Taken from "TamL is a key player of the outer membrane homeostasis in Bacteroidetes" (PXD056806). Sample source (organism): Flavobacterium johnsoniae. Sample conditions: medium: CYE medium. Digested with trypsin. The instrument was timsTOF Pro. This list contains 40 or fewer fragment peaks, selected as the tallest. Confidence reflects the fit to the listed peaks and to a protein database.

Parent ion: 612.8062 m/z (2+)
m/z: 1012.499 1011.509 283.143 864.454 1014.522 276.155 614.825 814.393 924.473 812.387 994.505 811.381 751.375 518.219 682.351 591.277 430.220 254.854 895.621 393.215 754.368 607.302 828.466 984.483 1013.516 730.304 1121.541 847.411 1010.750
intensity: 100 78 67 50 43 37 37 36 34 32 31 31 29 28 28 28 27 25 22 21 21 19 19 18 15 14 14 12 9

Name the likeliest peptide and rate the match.
1. NVSLGYSLDEK | 0.99

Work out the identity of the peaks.
276.155 (y2), 283.143 (b3-H2O), 754.368 (y6), 811.381 (y7), 812.387 (y7 13C), 924.473 (y8), 1011.509 (y9)

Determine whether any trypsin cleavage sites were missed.
Zero missed sites.

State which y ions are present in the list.
y2, y6, y7, y8 and y9.

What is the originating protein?
TonB-linked outer membrane protein, SusC/RagA family (SAMN05444388_11270, A0A1M5TWI7), residues 923 to 933.

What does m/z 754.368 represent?
m/z 754.368 corresponds to y6, i.e. the last 6 residues (YSLDEK), charge 1+.